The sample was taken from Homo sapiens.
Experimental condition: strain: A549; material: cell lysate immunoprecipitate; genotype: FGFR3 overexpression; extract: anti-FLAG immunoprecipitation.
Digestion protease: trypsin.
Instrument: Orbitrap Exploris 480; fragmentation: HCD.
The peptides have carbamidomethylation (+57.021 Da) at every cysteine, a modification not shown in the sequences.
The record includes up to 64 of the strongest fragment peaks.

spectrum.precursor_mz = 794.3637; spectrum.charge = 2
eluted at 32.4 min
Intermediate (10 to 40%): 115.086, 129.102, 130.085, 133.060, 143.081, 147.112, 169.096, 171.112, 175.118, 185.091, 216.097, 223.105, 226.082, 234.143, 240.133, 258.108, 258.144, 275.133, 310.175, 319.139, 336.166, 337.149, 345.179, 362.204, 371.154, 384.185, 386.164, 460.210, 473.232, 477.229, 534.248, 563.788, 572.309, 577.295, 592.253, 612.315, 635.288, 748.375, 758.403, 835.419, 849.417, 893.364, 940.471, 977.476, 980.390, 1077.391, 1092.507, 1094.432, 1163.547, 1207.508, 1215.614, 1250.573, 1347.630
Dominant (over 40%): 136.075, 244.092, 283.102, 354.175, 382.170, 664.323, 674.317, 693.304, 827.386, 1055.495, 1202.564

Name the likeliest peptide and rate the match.
AADQFDIYSSQQSK (0.99)

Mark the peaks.
827.39 = y7, 1055.50 = y9, 664.32 = y6, 136.08 = imm(Y), 1202.56 = y10, 940.47 = y8, 234.14 = y2, 143.08 = b2, 129.10 = y1-H2O, 577.30 = y5, 258.11 = b3, 147.11 = y1, 115.09 = a2, 362.20 = y3, 386.16 = b4, 130.09 = y1-NH3, 345.18 = y3-NH3, 473.23 = y4-NH3
Probably co-isolated: IGAPSADQTLTNMNR/2 at m/z 794.89, with 171.11 = b2, 175.12 = y1, 635.29 = y5, 748.38 = y6, 849.42 = y7, 977.48 = y8, 1092.51 = y9, 1163.55 = y10, 1250.57 = y11, 1347.63 = y12